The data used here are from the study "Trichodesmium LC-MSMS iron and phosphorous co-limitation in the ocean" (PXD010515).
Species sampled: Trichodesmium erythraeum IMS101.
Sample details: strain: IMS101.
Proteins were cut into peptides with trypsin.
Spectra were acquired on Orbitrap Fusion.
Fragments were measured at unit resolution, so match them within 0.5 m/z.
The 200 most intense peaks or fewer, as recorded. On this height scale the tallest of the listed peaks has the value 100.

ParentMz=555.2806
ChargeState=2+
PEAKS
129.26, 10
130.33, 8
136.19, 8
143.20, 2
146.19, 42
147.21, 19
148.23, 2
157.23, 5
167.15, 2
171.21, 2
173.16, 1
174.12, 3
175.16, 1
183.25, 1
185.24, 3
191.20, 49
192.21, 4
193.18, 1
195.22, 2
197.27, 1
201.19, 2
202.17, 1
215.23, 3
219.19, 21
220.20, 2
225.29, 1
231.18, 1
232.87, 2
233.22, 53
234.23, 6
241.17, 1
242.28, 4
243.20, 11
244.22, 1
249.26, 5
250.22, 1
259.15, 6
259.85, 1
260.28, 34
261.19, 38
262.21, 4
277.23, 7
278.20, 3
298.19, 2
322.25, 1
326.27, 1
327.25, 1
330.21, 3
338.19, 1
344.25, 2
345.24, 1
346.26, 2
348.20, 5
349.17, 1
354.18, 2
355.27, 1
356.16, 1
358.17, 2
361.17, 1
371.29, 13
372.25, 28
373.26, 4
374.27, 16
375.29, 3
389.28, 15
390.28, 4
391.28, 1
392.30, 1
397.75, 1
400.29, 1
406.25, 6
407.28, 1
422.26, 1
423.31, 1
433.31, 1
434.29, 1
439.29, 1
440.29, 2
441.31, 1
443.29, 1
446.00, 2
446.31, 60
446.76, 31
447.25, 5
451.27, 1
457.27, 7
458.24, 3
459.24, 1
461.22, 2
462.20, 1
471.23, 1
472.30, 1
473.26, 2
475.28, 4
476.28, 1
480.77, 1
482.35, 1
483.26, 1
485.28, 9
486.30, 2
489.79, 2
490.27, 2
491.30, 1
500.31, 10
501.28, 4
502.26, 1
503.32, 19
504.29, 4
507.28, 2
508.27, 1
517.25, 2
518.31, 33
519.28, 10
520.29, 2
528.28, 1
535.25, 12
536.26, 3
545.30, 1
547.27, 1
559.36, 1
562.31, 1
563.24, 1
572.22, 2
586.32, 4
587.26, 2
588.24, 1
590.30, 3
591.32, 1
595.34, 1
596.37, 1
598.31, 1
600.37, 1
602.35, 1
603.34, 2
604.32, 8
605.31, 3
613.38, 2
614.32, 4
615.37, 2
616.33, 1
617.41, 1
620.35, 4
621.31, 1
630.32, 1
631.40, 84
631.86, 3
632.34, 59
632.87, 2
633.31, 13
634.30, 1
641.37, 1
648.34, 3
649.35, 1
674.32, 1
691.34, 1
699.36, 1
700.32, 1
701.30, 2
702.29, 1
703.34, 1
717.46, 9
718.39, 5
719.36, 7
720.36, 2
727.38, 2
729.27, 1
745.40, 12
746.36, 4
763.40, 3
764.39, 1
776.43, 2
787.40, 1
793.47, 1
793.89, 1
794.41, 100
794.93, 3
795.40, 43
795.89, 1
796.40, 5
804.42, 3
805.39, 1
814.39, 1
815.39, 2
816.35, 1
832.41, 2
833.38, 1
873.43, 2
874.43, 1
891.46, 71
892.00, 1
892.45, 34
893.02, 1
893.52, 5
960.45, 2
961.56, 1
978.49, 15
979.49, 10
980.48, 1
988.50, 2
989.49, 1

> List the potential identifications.
MSPYLEELK (prob. 99%)

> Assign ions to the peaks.
794.41 = y6 | 631.40 = y5 | 891.46 = y7 | 446.31 = y7(2+) | 191.20 = a2 | 260.28 = y2 | 518.31 = y4 | 372.25 = y3-17 | 219.19 = b2 | 389.28 = y3 | 978.49 = y8 | 371.29 = y3-18 | 243.20 = y2-17 | 519.28 = y4 isotope | 979.49 = y8 isotope | 129.26 = y1-18 | 500.31 = y4-18 | 136.19 = immonium Y | 242.28 = y2-18 | 373.26 = y3-17 isotope | 390.28 = y3 isotope | 873.43 = y7-18 | 201.19 = b2-18 | 461.22 = b4-18 | 874.43 = y7-18 isotope